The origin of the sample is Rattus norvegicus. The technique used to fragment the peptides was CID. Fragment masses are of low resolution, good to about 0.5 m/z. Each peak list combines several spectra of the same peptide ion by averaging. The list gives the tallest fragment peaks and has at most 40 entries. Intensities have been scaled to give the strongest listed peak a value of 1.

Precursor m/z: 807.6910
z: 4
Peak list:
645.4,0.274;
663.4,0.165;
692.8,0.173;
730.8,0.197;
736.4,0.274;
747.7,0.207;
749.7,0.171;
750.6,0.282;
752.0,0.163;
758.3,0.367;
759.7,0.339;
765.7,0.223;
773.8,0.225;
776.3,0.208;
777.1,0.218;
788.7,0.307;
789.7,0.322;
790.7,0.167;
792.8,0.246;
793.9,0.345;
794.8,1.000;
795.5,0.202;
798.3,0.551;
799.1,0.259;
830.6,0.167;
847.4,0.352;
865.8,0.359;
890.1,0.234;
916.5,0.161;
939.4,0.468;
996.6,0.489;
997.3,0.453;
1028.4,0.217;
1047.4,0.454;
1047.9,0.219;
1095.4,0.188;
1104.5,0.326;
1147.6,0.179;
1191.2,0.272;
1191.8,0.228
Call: Q[-17.0265]LHSLTLASSNTDFALSLYKKLALRNPDK
Match confidence: strong
Chemical formula: C145H235N39O44 | Calculated mass: 3226.7350 Da | Matched intensity: 44% | Taxon: Rattus norvegicus | Residues whose order the peaks leave open: Q1-T6, L7-A8, A15-K29
Fragment assignments: 645.4 b6-H2O | 663.4 b6 | 765.7 y20 3+ | 776.3 b7 or b15-H2O 2+ | 794.8 y21 3+ | 795.5 y7-H2O | 847.4 b8 | 865.8 y15 2+ | 916.5 b9-H2O | 939.4 y16 2+ | 996.6 y17 2+ | 1047.4 y18 2+ | 1104.5 y19 2+ | 1147.6 y20 2+ | 1191.2 y21 2+